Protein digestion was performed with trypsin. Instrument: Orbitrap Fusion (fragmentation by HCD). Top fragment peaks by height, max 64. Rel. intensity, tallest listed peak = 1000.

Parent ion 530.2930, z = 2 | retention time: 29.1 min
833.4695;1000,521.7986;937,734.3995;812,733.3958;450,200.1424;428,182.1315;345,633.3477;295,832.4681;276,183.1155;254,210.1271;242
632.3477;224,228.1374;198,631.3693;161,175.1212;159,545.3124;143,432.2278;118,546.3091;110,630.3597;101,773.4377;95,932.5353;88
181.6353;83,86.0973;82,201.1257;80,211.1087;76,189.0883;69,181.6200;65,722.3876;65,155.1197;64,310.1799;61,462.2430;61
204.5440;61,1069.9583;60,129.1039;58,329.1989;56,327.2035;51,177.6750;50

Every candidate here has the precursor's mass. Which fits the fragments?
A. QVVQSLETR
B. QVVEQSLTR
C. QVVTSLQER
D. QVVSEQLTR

Select C (QVVTSLQER).

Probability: 0.99
What each peak is:
immonium L/I	86.0973
y1	175.1212
a2	200.1424
b2-H2O	210.1271
b2-NH3	211.1087
b2	228.1374
b3-NH3	310.1799
b3	327.2035
y3	432.2278
y4	545.3124
y5	632.3477
y6	733.3958
y7	832.4681